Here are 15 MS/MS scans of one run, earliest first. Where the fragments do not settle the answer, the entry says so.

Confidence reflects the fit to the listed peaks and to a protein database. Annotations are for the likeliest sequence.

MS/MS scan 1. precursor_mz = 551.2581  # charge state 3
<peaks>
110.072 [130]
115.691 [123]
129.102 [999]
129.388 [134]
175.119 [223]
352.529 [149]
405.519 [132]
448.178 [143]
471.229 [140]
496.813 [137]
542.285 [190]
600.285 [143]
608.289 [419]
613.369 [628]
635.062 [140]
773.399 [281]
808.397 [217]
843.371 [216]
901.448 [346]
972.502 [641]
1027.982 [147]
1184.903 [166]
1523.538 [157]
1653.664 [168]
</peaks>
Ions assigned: 608.289: y6 | 808.397: y8 +SL | 471.229: b4 | 600.285: b5 +E | 843.371: b7 +NE | 129.102: y1-H2O
Sequence: REGQENESLSDTASK via the M+1 peak
Reliability: fairly confident, 90%
Molecular formula: C64H107N21O30 | Matched intensity: 35% | Bond coverage: 4 of 14 | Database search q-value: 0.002 | Protein's organism: Physcomitrium patens

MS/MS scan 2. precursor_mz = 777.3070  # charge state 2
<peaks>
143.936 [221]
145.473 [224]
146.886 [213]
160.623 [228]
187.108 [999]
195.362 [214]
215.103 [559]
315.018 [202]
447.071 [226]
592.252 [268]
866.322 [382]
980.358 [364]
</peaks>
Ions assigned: 592.252: y6 | 866.322: y8 +NC(+57.02) | 980.358: y9 +N | 215.103: b2 +DV | 187.108: a2
Sequence: DVGSDVNNC(+57.02)GGC(+57.02)GNK via the M+1 peak
Reliability: leaning, 80%
Other candidates: DVGSDVN(+0.98)NC(+57.02)GGC(+57.02)GNK (doubtful, 5%)
Protein's organism: Physcomitrium patens

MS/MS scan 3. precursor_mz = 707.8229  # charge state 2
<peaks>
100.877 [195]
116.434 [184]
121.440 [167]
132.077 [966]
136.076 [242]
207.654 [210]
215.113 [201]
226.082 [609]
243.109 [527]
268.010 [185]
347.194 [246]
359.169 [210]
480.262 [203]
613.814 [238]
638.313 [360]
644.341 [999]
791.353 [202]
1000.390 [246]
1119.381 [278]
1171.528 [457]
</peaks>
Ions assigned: 347.194: y3 +AEK | 638.313: y5 +YQ | 1171.528: y10 | 243.109: b2 +NQ | 226.082: b2-NH3 | 215.113: a2 | 136.076: immonium Y
Sequence: NQSDSMIYQAEK via the M+1 peak
Reliability: fairly confident, 85%
Other candidates: none of these (doubtful, 15%)
Molecular formula: C58H92N16O23S | Matched intensity: 38% | Bond coverage: 3 of 11 | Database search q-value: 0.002

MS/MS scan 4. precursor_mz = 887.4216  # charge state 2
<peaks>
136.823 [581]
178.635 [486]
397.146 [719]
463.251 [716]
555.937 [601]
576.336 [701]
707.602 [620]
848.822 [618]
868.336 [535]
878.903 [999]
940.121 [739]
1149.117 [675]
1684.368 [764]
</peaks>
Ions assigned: 463.251: y4 | 576.336: y5 +I | 397.146: b4 | 868.336: b8
Sequence: GSDHLDNETEVITNTK via the M+1 peak
Reliability: fairly confident, 90%
Molecular formula: C72H117N21O31 | Matched intensity: 31% | Bond coverage: 4 of 15 | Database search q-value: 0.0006 | Protein's organism: Physcomitrium patens

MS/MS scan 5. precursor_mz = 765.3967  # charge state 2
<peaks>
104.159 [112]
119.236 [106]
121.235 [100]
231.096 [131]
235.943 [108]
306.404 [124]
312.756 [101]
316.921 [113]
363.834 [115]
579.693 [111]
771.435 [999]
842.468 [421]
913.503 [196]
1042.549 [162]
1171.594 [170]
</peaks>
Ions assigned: 771.435: y7 | 842.468: y8 +A | 913.503: y9 +A | 1042.549: y10 +E | 1171.594: y11 +E | 231.096: int(TE)
Sequence: ASVTEEAAPSTIRPT
Reliability: fairly confident, 90%
Molecular formula: C64H108N18O25 | Matched intensity: 68% | Bond coverage: 5 of 14 | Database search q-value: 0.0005 | Protein's organism: Physcomitrium patens

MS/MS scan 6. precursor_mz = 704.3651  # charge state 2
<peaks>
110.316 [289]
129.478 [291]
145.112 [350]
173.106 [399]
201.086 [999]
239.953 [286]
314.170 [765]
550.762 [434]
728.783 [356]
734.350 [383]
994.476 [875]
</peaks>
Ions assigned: 994.476: y9 | 201.086: b2 +AE | 314.170: b3 +I
Sequence: AEIVPYESSVNAK via the M+1 peak
Reliability: fairly confident, 85%
Other candidates: none of these (doubtful, 15%)
Molecular formula: C62H99N15O22 | Matched intensity: 49% | Bond coverage: 3 of 12 | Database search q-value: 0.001 | Protein's organism: Physcomitrium patens

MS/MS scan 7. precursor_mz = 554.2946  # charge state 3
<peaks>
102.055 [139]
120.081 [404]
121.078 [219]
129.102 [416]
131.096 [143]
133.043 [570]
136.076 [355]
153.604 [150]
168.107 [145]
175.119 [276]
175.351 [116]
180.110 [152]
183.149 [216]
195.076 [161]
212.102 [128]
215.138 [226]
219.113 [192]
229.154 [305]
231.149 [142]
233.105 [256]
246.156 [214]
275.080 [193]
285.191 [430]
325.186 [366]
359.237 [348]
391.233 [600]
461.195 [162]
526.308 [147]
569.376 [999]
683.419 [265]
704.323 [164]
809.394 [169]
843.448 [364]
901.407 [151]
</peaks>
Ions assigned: 175.119: y1 +R | 246.156: y2 +A | 359.237: y3 +I | 569.376: y5 +PI | 285.191: y5++ | 683.419: y6 +N | 843.448: y7 +C(+57.02) | 704.323: b6 | 325.186: int(NPI) | 102.055: immonium E | 133.043: immonium C(cam)
Sequence: M(+15.99)KELEGIC(+57.02)NPIIAR via the M+1 peak
Reliability: fairly confident, 90%
Other candidates: MKELESVC(+57.02)NPIIAR via the M+1 peak (doubtful, 10%)
Molecular formula: C70H122N20O22S2 | Matched intensity: 45% | Bond coverage: 7 of 13 | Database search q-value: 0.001 | Protein's organism: Physcomitrium patens

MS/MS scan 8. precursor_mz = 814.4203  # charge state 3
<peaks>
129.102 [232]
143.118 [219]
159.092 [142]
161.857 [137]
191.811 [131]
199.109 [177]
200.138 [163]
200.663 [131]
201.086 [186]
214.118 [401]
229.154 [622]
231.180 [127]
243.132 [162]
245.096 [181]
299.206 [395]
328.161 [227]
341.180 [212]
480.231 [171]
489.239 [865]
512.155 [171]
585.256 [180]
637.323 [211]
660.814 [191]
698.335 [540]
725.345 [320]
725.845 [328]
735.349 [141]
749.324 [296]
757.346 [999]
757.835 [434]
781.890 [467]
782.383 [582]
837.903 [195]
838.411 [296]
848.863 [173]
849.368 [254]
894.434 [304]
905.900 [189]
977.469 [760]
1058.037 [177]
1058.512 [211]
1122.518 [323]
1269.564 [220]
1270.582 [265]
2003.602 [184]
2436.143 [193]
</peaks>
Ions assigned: 229.154: y2 +PL | 977.469: y8 | 489.239: y8++ | 837.903: y14++ | 894.434: y15++ +L | 1058.037: y18++ +NNV | 214.118: b3 +VGG | 480.231: y8-H2O++ | 637.323: b7-NH3 | 129.102: a2 | 328.161: int(NNV) | 341.180: int(PDK) | 698.335: int(PDKEDI) | 749.324: int(PEQEQH) | 838.411: y14++ 13C
Sequence: VGGINNVLPDKEDIPEQEQHPL
Reliability: fairly confident, 90%
Molecular formula: C106H169N29O37 | Matched intensity: 41% | Bond coverage: 6 of 21 | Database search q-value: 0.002 | Protein's organism: Physcomitrium patens

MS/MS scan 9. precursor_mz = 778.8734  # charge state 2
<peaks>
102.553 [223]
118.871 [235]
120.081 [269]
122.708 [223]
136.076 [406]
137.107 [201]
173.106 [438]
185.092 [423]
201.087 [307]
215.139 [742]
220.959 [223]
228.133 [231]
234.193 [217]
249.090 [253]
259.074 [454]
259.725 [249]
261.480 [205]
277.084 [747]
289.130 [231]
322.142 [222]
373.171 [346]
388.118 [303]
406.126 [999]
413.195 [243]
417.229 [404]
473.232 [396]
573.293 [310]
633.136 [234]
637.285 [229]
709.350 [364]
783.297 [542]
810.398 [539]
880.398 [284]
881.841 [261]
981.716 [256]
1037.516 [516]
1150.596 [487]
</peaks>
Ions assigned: 709.350: y7 | 810.398: y8 +T | 1037.516: y10 +NL | 1150.596: y11 +I | 277.084: b2 +M(+15.99)E | 406.126: b3 +E | 259.074: b2-H2O | 388.118: b3-H2O | 249.090: a2 | 120.081: immonium F
Sequence: M(+15.99)EEINLTTAADGFK via the M+1 peak
Reliability: fairly confident, 85%
Other candidates: none of these (doubtful, 15%)
Molecular formula: C66H106N16O25S | Matched intensity: 37% | Bond coverage: 5 of 13 | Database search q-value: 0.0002 | Protein's organism: Physcomitrium patens

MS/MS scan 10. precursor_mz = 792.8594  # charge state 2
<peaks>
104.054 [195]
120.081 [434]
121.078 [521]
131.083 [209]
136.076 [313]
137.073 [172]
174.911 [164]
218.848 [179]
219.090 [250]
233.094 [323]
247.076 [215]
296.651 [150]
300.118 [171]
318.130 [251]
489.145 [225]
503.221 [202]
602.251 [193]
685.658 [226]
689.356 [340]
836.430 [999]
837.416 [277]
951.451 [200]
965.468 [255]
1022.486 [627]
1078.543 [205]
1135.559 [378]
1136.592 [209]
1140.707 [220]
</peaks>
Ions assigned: 689.356: y6 | 836.430: y7 +F | 965.468: y8 +E | 1078.543: y9 +I | 489.145: b4-H2O | 233.094: a2 | 104.054: immonium M | 120.081: immonium F
Sequence: EMMDIEFTVQEGR
Reliability: fairly confident, 90%
Molecular formula: C66H105N17O24S2 | Matched intensity: 37% | Bond coverage: 4 of 12 | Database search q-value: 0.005 | Protein's organism: Physcomitrium patens

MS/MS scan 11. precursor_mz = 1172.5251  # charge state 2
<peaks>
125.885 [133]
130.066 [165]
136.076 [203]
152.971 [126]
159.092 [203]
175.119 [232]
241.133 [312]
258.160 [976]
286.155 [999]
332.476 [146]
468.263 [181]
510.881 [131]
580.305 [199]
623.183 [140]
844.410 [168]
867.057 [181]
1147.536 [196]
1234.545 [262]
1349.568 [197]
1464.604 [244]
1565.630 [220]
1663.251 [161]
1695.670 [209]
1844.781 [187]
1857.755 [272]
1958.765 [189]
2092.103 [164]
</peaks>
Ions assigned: 175.119: y1 +R | 580.305: y4 +LYE | 844.410: y6 +TY | 1147.536: y9 +SSE | 1234.545: y10 +S | 1349.568: y11 +D | 1464.604: y12 +D | 1565.630: y13 +T | 1857.755: y15 +YE | 1958.765: y16 +T | 286.155: b2 +WV | 468.263: b4-H2O | 258.160: a2 | 136.076: immonium Y | 159.092: immonium W
Sequence: WVVTYETDDSSSETYLYER via the M+1 peak
Reliability: confident, 99%
Molecular formula: C104H147N23O39 | Matched intensity: 70% | Bond coverage: 11 of 18 | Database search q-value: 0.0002 | Protein's organism: Physcomitrium patens

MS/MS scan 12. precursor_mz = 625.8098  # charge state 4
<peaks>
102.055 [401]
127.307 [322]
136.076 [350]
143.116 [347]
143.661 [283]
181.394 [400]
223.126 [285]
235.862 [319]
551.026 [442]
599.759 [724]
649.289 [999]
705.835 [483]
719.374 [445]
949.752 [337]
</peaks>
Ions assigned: 719.374: y6 | 599.759: b11++ | 649.289: b12++ +V | 705.835: b13++ +L | 102.055: immonium E | 136.076: immonium Y
Sequence: HVDTASGYHTEVLLGEALQEAMK via the M+1 peak
Reliability: tentative, 60%
Other candidates: none of these (tentative, 40%)

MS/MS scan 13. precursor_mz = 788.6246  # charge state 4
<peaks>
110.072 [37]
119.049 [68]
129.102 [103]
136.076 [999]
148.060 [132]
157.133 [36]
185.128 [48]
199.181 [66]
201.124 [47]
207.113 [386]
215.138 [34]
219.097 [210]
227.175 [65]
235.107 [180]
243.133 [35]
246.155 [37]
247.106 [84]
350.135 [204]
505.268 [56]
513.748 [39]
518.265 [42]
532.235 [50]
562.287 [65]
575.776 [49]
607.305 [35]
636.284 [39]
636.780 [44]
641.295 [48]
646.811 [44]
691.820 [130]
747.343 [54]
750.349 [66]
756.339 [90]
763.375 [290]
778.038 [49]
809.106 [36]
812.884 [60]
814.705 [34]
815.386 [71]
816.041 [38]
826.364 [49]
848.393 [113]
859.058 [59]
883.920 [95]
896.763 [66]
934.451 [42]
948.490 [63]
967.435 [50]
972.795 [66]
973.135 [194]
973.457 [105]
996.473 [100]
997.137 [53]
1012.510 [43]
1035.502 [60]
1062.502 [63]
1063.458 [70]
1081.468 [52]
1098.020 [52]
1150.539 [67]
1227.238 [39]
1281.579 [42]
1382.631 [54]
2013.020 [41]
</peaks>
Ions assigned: 246.155: y2 +AR | 763.375: y6 | 948.490: y8 +GK | 1035.502: y9 +S | 518.265: y9++ | 1150.539: y10 +D | 575.776: y10++ | 1281.579: y11 +M | 641.295: y11++ | 1382.631: y12 +T | 691.820: y12++ | 756.339: y13++ +E | 812.884: y14++ +L | 848.393: y15++ +A | 883.920: y16++ +A | 1062.502: y19++ +DEL | 1098.020: y20++ +A | 778.038: y21+++ +H | 859.058: y23+++ +DQ | 896.763: y24+++ +L | 934.451: y25+++ +L | 972.795: y26+++ +D | 996.473: y27+++ +A | 235.107: b2 +YA | 350.135: b3 +D | 636.284: b11++ | 747.343: y13-H2O++ | 207.113: a2 | 157.133: int(LA-CO) | 185.128: int(LA) | 199.181: int(LL-CO) | 215.138: int(EL-CO) | 227.175: int(LL) | 243.133: int(EL) | 110.072: immonium H | 136.076: immonium Y | 636.780: b11++ 13C | 973.135: y26+++ 13C
Sequence: YADLLDQHADELAALETMDSGKPYEQAR via the M+1 peak
Reliability: confident, 98%
Molecular formula: C135H208N36O49S | Matched intensity: 71% | Bond coverage: 20 of 27 | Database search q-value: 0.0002 | Protein's organism: Physcomitrium patens

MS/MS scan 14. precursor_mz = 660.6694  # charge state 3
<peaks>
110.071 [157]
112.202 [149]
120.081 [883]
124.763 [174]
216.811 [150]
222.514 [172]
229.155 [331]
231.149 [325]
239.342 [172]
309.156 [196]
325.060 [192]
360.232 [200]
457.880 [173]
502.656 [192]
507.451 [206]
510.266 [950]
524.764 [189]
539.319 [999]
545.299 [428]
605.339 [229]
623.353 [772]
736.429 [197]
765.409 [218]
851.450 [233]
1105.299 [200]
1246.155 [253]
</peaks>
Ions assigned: 510.266: y4 | 736.429: y6 +LL | 851.450: y7 +D | 623.353: b6 | 605.339: b6-H2O | 110.071: immonium H | 120.081: immonium F
Sequence: VLHSSVQDDFDLLTSFR via the M+1 peak
Reliability: fairly confident, 90%
Molecular formula: C88H135N23O29 | Matched intensity: 41% | Bond coverage: 4 of 16 | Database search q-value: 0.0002 | Protein's organism: Physcomitrium patens

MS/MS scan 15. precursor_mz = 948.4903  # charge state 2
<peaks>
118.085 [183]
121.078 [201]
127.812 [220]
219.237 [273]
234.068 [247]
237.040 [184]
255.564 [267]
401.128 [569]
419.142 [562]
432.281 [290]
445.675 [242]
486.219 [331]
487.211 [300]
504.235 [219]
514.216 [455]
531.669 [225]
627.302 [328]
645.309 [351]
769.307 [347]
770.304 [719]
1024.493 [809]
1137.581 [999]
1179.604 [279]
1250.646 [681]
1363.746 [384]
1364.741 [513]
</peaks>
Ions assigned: 432.281: y4 | 1024.493: y9 | 1137.581: y10 +L | 1363.746: y12 +II | 419.142: b4 | 645.309: b6 +II | 504.235: y9-NH3++ | 401.128: b4-H2O | 514.216: b5-H2O | 627.302: b6-H2O | 1364.741: y12 13C
Sequence: ESSDIIILDDNFTSVVK via the M+1 peak
Reliability: fairly confident, 90%
Molecular formula: C83H135N19O31 | Matched intensity: 54% | Bond coverage: 6 of 16 | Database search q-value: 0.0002

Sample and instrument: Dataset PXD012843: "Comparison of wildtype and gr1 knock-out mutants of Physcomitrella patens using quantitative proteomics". The sample was sourced from Physcomitrium patens. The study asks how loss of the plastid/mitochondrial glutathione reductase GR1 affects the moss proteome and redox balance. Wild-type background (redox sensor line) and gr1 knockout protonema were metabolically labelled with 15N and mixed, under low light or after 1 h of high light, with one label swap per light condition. 15N metabolic labelling of protonema, mill homogenisation, SDS extraction, FASP tryptic digestion; nanoLC C18 50 cm gradient on Q Exactive Plus, positive mode, top-12 HCD data-dependent acquisition. Sample details: material: protonema; treatment: high light; time: 1 h; mixed genotypes: wild type background (plastid roGFP2 sensor line) and gr1 knockout. The protease used was trypsin. Fragmented using HCD.